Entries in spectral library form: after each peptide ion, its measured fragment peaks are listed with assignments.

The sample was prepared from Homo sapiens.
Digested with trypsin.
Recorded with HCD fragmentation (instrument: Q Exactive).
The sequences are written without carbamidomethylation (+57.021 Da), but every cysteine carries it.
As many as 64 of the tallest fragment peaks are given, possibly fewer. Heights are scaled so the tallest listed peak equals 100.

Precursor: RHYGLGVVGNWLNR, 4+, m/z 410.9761
187.086	4	?
198.128	12	?
228.133	5	int LN
229.119	3	b3++
233.165	7	?
238.081	4	?
254.124	4	?
255.109	9	?
256.108	6	?
257.629	14	b4++
266.171	4	a2
272.135	29	y2-NH3
272.174	3	int WL-CO
273.135	7	int HY-CO
275.175	7	?
277.140	7	b2-NH3
282.066	5	?
282.180	4	?
284.102	7	?
286.153	8	y4-NH3++
289.162	61	y2
294.167	18	b2
300.173	13	int WL
301.128	4	int HY
313.130	5	?
314.171	8	b5++
341.123	6	?
342.682	36	b6++
347.129	35	?
375.123	13	?
378.220	17	?
385.219	8	y3-NH3
392.216	9	b7++
393.134	19	?
402.246	72	y3
407.113	12	?
426.212	4	?
429.234	4	a3
457.233	5	b3
514.252	36	b4
518.291	11	?
556.252	5	?
559.386	5	?
571.299	3	y4-NH3
582.317	3	?
588.325	21	y4
599.341	11	a5
613.307	3	?
627.336	12	b5
656.361	12	a6
672.462	3	?
684.357	100	b6
702.370	4	y5
724.356	5	?
738.402	5	?
742.364	17	y6-NH3
755.430	47	a7
759.388	7	y6
783.425	37	b7
841.428	4	y7-NH3
854.496	7	?
911.522	4	a9
939.518	8	b9
1053.557	5	b10
Posterior probability: 99%